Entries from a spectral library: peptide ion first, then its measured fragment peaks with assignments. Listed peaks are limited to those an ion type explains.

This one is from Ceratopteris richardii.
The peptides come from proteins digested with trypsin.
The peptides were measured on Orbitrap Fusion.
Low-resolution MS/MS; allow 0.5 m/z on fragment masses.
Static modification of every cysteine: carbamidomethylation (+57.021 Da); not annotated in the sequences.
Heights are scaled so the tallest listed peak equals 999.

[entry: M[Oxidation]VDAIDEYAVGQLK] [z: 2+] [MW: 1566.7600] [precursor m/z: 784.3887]
m/z (Th) | RA | Ion
---: | ---: | ---:
361.92 | 258 | b3
432.85 | 198 | b4
445.21 | 404 | y4
546.12 | 165 | b5
603.78 | 171 | y11^2
615.31 | 206 | y6
661.26 | 195 | b6 or y12^2
775.00 | 870 | precursor-H2O^2
907.31 | 205 | y8
1022.30 | 999 | y9
1023.35 | 581 | y9 iso1
1123.17 | 522 | b10
1124.28 | 207 | b10 iso1
1135.35 | 198 | y10
1206.35 | 195 | y11
1321.36 | 229 | y12
Confidence: very strong